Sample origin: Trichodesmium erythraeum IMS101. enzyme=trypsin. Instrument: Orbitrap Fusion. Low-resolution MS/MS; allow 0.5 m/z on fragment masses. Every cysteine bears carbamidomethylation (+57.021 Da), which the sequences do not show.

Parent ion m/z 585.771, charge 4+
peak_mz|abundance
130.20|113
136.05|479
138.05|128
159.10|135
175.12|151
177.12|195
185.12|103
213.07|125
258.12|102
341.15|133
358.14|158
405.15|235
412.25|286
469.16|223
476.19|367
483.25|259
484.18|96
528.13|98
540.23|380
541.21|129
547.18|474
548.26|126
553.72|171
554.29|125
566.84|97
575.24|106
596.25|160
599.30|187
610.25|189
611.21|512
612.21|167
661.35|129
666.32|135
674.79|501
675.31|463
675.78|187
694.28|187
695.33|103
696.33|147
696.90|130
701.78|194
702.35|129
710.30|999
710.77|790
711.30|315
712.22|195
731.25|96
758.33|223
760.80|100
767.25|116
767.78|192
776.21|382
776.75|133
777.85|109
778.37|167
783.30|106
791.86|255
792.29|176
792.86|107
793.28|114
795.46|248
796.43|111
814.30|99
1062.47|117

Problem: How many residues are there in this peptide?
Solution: It has 19 residues.

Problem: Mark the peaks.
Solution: 710.30 = b12^2+ | 611.21 = y5 | 674.79 = b11^2+ | 136.05 = immonium Y | 540.23 = y4 | 791.86 = b13^2+ | 758.33 = y6 | 469.16 = y3 | 610.25 = b10^2+ | 553.72 = b9^2+ | 612.21 = y5 isotope | 596.25 = b5 | 358.14 = b3 | 175.12 = y1 | 159.10 = immonium W | 341.15 = b3-NH3 | 541.21 = y4 isotope | 731.25 = y12^2+

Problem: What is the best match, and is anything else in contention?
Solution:
- NGWTHQRPEIEAYFAAM[Oxidation]M[Oxidation]R (high, 99%)